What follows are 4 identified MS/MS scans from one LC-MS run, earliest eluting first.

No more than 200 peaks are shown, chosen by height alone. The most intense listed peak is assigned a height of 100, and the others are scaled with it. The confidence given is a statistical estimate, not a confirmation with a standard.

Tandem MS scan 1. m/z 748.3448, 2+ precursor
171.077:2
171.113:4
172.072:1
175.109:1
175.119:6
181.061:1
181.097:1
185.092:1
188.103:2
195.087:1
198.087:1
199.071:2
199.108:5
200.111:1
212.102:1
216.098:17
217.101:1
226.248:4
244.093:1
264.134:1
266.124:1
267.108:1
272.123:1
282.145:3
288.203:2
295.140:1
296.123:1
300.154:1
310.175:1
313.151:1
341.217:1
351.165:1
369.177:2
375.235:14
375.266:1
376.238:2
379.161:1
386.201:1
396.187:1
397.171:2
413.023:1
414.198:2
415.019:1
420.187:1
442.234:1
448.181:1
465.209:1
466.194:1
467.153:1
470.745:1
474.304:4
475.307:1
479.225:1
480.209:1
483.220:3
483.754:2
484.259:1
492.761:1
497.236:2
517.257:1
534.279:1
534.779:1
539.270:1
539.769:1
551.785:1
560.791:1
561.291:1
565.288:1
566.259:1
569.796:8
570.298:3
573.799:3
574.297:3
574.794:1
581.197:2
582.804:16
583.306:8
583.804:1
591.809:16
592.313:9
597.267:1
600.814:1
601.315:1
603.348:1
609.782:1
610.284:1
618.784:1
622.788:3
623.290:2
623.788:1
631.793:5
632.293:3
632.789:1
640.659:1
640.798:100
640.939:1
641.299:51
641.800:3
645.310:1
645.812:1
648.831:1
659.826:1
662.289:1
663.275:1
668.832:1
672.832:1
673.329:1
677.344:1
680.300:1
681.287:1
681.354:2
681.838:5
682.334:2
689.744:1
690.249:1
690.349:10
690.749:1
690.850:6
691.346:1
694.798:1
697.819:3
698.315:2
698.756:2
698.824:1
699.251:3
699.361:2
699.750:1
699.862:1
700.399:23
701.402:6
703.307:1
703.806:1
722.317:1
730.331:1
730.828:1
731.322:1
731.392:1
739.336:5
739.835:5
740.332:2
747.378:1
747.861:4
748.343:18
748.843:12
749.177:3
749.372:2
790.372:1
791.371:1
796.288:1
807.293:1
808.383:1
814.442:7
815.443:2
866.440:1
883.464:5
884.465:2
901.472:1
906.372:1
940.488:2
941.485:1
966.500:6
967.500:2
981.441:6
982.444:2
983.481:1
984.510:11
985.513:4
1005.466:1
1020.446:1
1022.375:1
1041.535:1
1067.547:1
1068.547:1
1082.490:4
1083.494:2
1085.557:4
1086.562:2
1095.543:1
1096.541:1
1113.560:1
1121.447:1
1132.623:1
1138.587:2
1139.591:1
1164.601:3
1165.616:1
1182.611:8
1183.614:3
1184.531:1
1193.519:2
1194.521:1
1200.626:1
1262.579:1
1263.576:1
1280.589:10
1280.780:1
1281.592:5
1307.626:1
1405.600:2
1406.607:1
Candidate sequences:
  TNPTTS(ph)NPEVSIR: confident, 99%
Peak annotations: 175.12 = y1, 288.20 = y2, 375.24 = y3, 474.30 = y4, 603.35 = y5, 700.40 = y6, 814.44 = y7, 981.44 = y8, 1082.49 = y9, 1280.59 = y11, 640.80 = y11^2+, 697.82 = y12^2+, 216.10 = b2, 313.15 = b3, 414.20 = b4, 796.29 = b7, 1022.38 = b9, 1121.45 = b10, 883.46 = y8-H3PO4, 442.23 = y8-H3PO4^2+, 984.51 = y9-H3PO4, 492.76 = y9-H3PO4^2+, 1085.56 = y10-H3PO4, 1182.61 = y11-H3PO4, 1262.58 = y11-H2O, 591.81 = y11-H3PO4^2+, 631.79 = y11-H2O^2+, 648.83 = y12-H3PO4^2+, 198.09 = b2-H2O, 199.07 = b2-NH3, 295.14 = b3-H2O, 296.12 = b3-NH3, 396.19 = b4-H2O, 397.17 = b4-NH3, 497.24 = b5-H2O, 188.10 = a2, 386.20 = a4, 699.36 = precursor-H3PO4^2+, 739.34 = precursor-H2O^2+, 739.84 = precursor-NH3^2+, 748.34 = precursor^2+, 171.11 = int. PT-CO, 181.10 = int. PT-H2O, 199.11 = int. PT, 212.10 = int. NP, 282.15 = int. PTT-H2O, 300.15 = int. PTT, 467.15 = int. PTTS(ph), 581.20 = int. PTTS(ph)N, 200.11 = int. PT isotope, 217.10 = b2 isotope, 376.24 = y3 isotope, 475.31 = y4 isotope, 592.31 = y11-H3PO4^2+ isotope, 632.29 = y11-H2O^2+ isotope, 632.79 = y11-H2O^2+ 2nd isotope, 641.30 = y11^2+ isotope, 641.80 = y11^2+ 2nd isotope, 698.32 = y12^2+ isotope, 699.86 = precursor-H3PO4^2+ isotope, 701.40 = y6 isotope, 740.33 = precursor-NH3^2+ isotope, 748.84 = precursor^2+ isotope, 815.44 = y7 isotope, 884.47 = y8-H3PO4 isotope, 982.44 = y8 isotope, 985.51 = y9-H3PO4 isotope, 1083.49 = y9 isotope, 1086.56 = y10-H3PO4 isotope, 1183.61 = y11-H3PO4 isotope, 1263.58 = y11-H2O isotope, 1281.59 = y11 isotope

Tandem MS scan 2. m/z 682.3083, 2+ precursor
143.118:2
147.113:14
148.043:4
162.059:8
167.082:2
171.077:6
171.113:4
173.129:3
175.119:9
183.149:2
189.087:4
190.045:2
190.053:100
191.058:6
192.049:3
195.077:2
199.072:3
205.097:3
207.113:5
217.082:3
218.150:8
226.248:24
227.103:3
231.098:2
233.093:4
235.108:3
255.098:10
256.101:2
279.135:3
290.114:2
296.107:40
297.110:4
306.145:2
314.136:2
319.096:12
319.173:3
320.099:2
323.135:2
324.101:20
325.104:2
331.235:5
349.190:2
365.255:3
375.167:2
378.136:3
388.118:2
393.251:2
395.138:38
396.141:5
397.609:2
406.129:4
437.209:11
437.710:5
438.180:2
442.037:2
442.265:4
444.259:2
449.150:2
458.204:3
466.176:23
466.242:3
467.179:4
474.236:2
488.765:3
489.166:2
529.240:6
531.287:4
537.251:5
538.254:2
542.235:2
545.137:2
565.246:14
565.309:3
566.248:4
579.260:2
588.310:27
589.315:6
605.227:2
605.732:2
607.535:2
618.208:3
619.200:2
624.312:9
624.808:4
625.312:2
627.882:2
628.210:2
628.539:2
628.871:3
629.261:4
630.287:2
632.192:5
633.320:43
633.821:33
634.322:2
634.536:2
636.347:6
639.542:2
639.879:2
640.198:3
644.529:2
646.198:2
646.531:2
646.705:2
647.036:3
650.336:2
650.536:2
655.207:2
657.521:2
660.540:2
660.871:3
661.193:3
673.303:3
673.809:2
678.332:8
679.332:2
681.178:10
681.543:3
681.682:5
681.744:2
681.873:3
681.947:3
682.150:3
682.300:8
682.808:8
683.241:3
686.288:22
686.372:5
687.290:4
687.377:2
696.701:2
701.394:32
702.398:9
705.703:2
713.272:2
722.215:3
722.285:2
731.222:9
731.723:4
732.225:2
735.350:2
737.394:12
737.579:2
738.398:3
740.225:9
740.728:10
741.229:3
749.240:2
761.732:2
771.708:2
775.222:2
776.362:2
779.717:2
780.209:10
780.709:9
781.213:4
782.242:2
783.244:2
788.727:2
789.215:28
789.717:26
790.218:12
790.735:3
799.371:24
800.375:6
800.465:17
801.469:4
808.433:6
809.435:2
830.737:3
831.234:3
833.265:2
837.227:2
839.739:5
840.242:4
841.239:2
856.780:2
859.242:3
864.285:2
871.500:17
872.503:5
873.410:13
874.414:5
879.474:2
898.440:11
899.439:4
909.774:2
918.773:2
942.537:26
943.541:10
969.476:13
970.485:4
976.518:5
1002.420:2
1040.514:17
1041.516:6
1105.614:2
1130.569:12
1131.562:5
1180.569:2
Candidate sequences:
  YS(ph)GPAATAVFSGR: probable, 90%
Peak annotations: 175.12 = y1, 319.17 = y3, 466.24 = y4, 565.31 = y5, 636.35 = y6, 737.39 = y7, 808.43 = y8, 879.47 = y9, 976.52 = y10, 488.77 = y10^2+, 233.09 = b2-H3PO4, 290.11 = b3-H3PO4, 458.20 = b5-H3PO4, 529.24 = b6-H3PO4, 630.29 = b7-H3PO4, 633.32 = precursor-H3PO4^2+, 673.30 = precursor-H2O^2+, 633.82 = precursor-H3PO4^2+ isotope, 634.32 = precursor-H3PO4^2+ 2nd isotope, 673.81 = precursor-H2O^2+ isotope, 738.40 = y7 isotope, 809.44 = y8 isotope

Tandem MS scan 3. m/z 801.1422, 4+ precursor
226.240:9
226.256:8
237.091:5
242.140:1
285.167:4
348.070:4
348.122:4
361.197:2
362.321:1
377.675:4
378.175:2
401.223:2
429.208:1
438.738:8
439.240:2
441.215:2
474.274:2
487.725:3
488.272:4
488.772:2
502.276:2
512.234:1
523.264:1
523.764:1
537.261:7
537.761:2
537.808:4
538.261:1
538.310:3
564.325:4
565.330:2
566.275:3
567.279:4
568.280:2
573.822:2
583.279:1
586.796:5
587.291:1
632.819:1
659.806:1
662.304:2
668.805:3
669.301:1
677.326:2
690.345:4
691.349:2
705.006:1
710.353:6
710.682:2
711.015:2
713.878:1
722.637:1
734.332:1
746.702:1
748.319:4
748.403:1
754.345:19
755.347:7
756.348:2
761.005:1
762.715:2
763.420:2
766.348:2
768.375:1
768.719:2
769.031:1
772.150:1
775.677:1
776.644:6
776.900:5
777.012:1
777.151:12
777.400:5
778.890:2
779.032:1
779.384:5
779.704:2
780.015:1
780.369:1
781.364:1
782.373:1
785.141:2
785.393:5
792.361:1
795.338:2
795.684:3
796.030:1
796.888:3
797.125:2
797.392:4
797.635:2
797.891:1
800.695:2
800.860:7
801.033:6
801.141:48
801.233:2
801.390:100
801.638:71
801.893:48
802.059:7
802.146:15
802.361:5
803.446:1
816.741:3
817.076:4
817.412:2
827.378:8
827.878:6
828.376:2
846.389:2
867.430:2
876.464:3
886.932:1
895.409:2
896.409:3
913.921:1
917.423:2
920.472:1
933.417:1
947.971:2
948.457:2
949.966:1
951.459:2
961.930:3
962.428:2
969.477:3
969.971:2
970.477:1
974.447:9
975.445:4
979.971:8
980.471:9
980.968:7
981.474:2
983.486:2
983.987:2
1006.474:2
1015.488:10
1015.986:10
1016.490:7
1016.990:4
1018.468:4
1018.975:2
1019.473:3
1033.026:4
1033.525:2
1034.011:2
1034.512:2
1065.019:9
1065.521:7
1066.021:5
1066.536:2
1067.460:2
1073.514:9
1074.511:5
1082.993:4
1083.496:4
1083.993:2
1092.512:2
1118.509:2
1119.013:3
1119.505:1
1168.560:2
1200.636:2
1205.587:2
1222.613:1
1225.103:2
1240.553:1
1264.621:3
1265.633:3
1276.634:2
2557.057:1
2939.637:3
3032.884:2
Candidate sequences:
  RQPS(ph)LPSAGVVAGENEHKPASAALPTDFM(ox)K: probable, 90%
Peak annotations: 441.22 = y3, 754.35 = y6, 377.68 = y6^2+, 867.43 = y7, 1264.62 = y12, 632.82 = y12^2+, 886.93 = y16^2+, 951.46 = y17^2+, 979.97 = y18^2+, 1015.49 = y19^2+, 677.33 = y19^3+, 1065.02 = y20^2+, 710.35 = y20^3+, 285.17 = b2, 662.30 = b5, 846.39 = b7, 917.42 = b8, 974.45 = b9, 487.73 = b9^2+, 1073.51 = b10, 537.26 = b10^2+, 586.80 = b11^2+, 969.48 = b18^2+, 816.74 = b24^3+, 690.35 = y6-CH4SO, 947.97 = y18-CH4SO^2+, 983.49 = y19-CH4SO^2+, 1006.47 = y19-H2O^2+, 1033.03 = y20-CH4SO^2+, 564.33 = b5-H3PO4, 748.40 = b7-H3PO4, 876.46 = b9-H3PO4, 438.74 = b9-H3PO4^2+, 488.27 = b10-H3PO4^2+, 537.81 = b11-H3PO4^2+, 896.41 = b17-H2O^2+, 776.64 = precursor-H3PO4^4+, 785.14 = precursor-CH4SO^4+, 796.89 = precursor-NH3^4+, 801.14 = precursor^4+, 378.18 = y6^2+ isotope, 439.24 = b9-H3PO4^2+ isotope, 488.77 = b10-H3PO4^2+ isotope, 537.76 = b10^2+ isotope, 538.26 = b10^2+ 2nd isotope, 538.31 = b11-H3PO4^2+ isotope, 565.33 = b5-H3PO4 isotope, 691.35 = y6-CH4SO isotope, 710.68 = y20^3+ isotope, 711.02 = y20^3+ 2nd isotope, 755.35 = y6 isotope, 756.35 = y6 2nd isotope, 776.90 = precursor-H3PO4^4+ isotope, 777.15 = precursor-H3PO4^4+ 2nd isotope, 777.40 = precursor-H3PO4^4+ 3rd isotope, 785.39 = precursor-CH4SO^4+ isotope, 801.39 = precursor^4+ isotope, 801.64 = precursor^4+ 2nd isotope, 801.89 = precursor^4+ 3rd isotope, 817.08 = b24^3+ isotope, 817.41 = b24^3+ 2nd isotope, 969.97 = b18^2+ isotope, 970.48 = b18^2+ 2nd isotope, 975.45 = b9 isotope, 980.47 = y18^2+ isotope, 980.97 = y18^2+ 2nd isotope, 981.47 = y18^2+ 3rd isotope, 983.99 = y19-CH4SO^2+ isotope, 1015.99 = y19^2+ isotope, 1016.49 = y19^2+ 2nd isotope, 1016.99 = y19^2+ 3rd isotope, 1033.53 = y20-CH4SO^2+ isotope, 1065.52 = y20^2+ isotope, 1066.02 = y20^2+ 2nd isotope, 1074.51 = b10 isotope, 1265.63 = y12 isotope

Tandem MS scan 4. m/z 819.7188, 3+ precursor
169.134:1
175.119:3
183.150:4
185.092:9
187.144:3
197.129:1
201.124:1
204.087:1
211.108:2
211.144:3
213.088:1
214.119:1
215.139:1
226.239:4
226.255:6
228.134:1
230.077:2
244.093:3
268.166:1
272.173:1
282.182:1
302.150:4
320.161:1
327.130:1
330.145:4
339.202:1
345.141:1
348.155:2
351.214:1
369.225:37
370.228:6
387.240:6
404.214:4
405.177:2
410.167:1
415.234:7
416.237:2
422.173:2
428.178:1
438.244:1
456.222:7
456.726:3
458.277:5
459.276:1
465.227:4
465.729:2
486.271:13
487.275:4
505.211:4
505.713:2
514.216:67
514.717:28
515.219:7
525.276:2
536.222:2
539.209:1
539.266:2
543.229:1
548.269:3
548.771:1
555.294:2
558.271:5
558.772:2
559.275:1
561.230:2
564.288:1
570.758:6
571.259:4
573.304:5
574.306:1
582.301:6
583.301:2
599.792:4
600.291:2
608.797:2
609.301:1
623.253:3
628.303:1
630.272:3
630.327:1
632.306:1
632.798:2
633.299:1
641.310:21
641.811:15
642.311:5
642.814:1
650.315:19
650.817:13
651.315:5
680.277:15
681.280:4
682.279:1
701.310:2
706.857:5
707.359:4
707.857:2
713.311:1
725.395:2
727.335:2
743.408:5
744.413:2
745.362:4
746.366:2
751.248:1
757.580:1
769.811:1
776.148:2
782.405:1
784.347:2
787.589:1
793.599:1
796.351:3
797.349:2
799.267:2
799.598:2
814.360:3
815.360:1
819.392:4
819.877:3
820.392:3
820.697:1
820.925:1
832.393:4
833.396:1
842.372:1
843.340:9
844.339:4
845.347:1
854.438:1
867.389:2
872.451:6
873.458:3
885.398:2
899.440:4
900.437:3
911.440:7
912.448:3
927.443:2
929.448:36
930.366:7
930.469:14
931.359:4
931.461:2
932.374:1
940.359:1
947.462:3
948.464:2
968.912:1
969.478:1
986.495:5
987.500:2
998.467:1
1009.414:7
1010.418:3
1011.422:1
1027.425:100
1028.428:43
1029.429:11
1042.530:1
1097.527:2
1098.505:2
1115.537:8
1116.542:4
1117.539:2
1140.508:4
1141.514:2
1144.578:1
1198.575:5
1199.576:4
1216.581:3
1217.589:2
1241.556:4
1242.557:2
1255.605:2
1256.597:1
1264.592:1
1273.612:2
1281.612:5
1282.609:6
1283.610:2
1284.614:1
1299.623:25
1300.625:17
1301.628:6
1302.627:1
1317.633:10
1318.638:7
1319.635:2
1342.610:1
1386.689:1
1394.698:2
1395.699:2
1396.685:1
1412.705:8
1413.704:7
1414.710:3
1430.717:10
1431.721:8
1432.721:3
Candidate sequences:
  FGPLASGLENETTLPSYGSS(ph)PPR: confident, 98%
Peak annotations: 175.12 = y1, 272.17 = y2, 369.23 = y3, 536.22 = y4, 623.25 = y5, 680.28 = y6, 843.34 = y7, 422.17 = y7^2+, 930.37 = y8, 1027.43 = y9, 514.22 = y9^2+, 1140.51 = y10, 570.76 = y10^2+, 1241.56 = y11, 1342.61 = y12, 302.15 = b3, 415.23 = b4, 486.27 = b5, 573.30 = b6, 630.33 = b7, 743.41 = b8, 872.45 = b9, 986.50 = b10, 1115.54 = b11, 1216.58 = b12, 1317.63 = b13, 1430.72 = b14, 351.21 = y3-H2O, 438.24 = y4-H3PO4, 525.28 = y5-H3PO4, 582.30 = y6-H3PO4, 745.36 = y7-H3PO4, 832.39 = y8-H3PO4, 929.45 = y9-H3PO4, 1009.41 = y9-H2O, 465.23 = y9-H3PO4^2+, 505.21 = y9-H2O^2+, 1042.53 = y10-H3PO4, 784.35 = y14-H2O^2+, 555.29 = b6-H2O, 725.40 = b8-H2O, 854.44 = b9-H2O, 1097.53 = b11-H2O, 1098.51 = b11-NH3, 1198.58 = b12-H2O, 1299.62 = b13-H2O, 1412.71 = b14-H2O, 387.24 = a4, 458.28 = a5, 183.15 = int. PL-CO, 185.09 = int. PS, 187.14 = int. TL-CO, 197.13 = int. TL-H2O, 211.14 = int. PL, 215.14 = int. TL, 244.09 = int. EN, 268.17 = int. GPL, 282.18 = int. PLA, 327.13 = int. NET-H2O, 330.15 = int. PSY-H2O, 339.20 = int. GPLA, 345.14 = int. NET, 348.16 = int. PSY, 405.18 = int. PSYG, 370.23 = y3 isotope, 416.24 = b4 isotope, 459.28 = a5 isotope, 465.73 = y9-H3PO4^2+ isotope, 487.28 = b5 isotope, 505.71 = y9-H2O^2+ isotope, 514.72 = y9^2+ isotope, 515.22 = y9^2+ 2nd isotope, 571.26 = y10^2+ isotope, 574.31 = b6 isotope, 583.30 = y6-H3PO4 isotope, 681.28 = y6 isotope, 682.28 = y6 2nd isotope, 744.41 = b8 isotope, 746.37 = y7-H3PO4 isotope, 833.40 = y8-H3PO4 isotope, 844.34 = y7 isotope, 845.35 = y7 2nd isotope, 873.46 = b9 isotope, 987.50 = b10 isotope, 1010.42 = y9-H2O isotope, 1011.42 = y9-H2O 2nd isotope, 1028.43 = y9 isotope, 1029.43 = y9 2nd isotope, 1116.54 = b11 isotope, 1117.54 = b11 2nd isotope, 1141.51 = y10 isotope, 1199.58 = b12-H2O isotope, 1217.59 = b12 isotope, 1242.56 = y11 isotope, 1300.63 = b13-H2O isotope, 1301.63 = b13-H2O 2nd isotope, 1302.63 = b13-H2O 3rd isotope, 1318.64 = b13 isotope, 1319.64 = b13 2nd isotope, 1413.70 = b14-H2O isotope, 1414.71 = b14-H2O 2nd isotope, 1431.72 = b14 isotope, 1432.72 = b14 2nd isotope

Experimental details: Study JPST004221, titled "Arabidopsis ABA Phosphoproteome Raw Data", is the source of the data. The sample was prepared from Arabidopsis thaliana. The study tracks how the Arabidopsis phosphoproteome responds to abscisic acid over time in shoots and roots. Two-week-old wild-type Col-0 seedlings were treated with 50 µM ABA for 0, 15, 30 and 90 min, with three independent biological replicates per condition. Conditions of this sample: strain: Col-0; genotype: wild type; material: shoot; treatment: abscisic acid (ABA); dose: 50 µM; time: 90 min; extract: phosphopeptide enrichment (HAMMOC). Protease: trypsin. Instrument: Q Exactive; fragmentation: HCD.